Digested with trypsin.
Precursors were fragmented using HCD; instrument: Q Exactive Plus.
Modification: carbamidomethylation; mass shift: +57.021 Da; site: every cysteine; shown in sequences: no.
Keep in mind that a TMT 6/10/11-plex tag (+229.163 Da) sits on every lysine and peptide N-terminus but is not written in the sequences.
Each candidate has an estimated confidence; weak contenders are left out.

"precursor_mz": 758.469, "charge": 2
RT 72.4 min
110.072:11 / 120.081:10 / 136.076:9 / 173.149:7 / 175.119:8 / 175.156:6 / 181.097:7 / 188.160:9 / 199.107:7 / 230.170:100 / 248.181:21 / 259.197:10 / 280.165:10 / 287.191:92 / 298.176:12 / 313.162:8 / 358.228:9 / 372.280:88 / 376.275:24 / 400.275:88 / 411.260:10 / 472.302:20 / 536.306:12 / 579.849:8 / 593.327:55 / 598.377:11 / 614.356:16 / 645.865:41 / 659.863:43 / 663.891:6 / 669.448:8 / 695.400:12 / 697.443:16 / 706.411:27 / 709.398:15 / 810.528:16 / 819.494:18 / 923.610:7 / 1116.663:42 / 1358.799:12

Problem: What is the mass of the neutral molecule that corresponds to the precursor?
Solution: With 1.00728 as the proton mass, (m/z − 1.00728) × 2 = 1514.923 Da.

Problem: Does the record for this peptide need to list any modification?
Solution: Nope.

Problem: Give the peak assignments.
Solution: 376.275: y1+ +K | 536.306: y2+ +C | 593.327: y3+ +G | 706.411: y4+ +I | 819.494: y5+ +L | 1116.663: y8+ +PTV | 287.191: b1+ +G | 400.275: b2+ +I | 598.377: b4+ +PT | 697.443: b5+ +V | 810.528: b6+ +L | 923.610: b7+ +I | 259.197: a1+ | 372.280: a2+ | 669.448: a5+ | 181.097: internal PT-H2O | 199.107: internal PT | 280.165: internal PTV-H2O | 298.176: internal PTV | 411.260: internal IPTV | 230.170: cleaved tag

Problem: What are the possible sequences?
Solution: GIPTVLIGCK
Est. probability: 99%

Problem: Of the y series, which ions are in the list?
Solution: y1, y2, y3, y4, y5 and y8.